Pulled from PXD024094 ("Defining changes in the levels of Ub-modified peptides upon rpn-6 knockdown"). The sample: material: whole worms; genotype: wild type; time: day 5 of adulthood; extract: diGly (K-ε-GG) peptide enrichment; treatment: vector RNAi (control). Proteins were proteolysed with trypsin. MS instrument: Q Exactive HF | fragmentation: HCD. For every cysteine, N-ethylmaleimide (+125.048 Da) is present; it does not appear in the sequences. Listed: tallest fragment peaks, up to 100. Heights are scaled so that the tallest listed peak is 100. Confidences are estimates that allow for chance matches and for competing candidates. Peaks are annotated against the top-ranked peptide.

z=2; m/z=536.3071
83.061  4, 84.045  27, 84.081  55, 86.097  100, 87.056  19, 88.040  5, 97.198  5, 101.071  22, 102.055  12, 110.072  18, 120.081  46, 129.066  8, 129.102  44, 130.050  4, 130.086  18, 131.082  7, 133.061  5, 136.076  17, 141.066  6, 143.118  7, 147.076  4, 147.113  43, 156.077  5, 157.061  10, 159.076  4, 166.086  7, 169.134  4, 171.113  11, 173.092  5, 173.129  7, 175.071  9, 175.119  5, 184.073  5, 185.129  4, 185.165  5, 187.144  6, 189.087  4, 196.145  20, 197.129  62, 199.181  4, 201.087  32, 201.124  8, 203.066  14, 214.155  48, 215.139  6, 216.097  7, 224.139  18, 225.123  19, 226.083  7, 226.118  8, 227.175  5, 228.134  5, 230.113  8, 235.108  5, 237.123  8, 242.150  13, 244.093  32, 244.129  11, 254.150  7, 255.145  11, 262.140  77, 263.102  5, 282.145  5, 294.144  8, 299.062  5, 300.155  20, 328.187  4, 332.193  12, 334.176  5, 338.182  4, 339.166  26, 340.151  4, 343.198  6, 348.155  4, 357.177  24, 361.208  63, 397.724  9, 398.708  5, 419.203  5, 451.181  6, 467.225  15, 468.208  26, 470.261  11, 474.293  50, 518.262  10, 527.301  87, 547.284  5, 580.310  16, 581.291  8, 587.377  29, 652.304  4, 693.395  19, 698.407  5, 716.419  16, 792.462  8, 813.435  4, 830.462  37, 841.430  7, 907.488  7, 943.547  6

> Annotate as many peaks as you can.
- 147.113: y1 +K
- 262.140: y2 +D
- 361.208: y3 +V
- 474.293: y4 +I
- 587.377: y5 +I
- 716.419: y6 +E
- 830.462: y7 +N
- 943.547: y8 +L
- 242.150: b2 +QL
- 129.102: y1-H2O
- 130.086: y1-NH3
- 244.129: y2-H2O
- 343.198: y3-H2O
- 698.407: y6-H2O
- 813.435: y7-NH3
- 224.139: b2-H2O
- 225.123: b2-NH3
- 338.182: b3-H2O
- 339.166: b3-NH3
- 467.225: b4-H2O
- 468.208: b4-NH3
- 580.310: b5-H2O
- 581.291: b5-NH3
- 693.395: b6-H2O
- 792.462: b7-H2O
- 907.488: b8-H2O
- 101.071: a1
- 214.155: a2
- 527.301: prec-H2O^2
- 199.181: int. II-CO
- 216.097: int. NE-CO
- 226.083: int. NE-H2O
- 227.175: int. II
- 228.134: int. LN
- 244.093: int. NE
- 328.187: int. IVD
- 357.177: int. LNE
- 470.261: int. LNEI
- 84.045: immonium E-H2O
- 84.081: immonium K-NH3
- 86.097: immonium L/I
- 87.056: immonium N
- 88.040: immonium D
- 102.055: immonium E

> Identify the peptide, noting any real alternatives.
QLNEIIVDK - 99%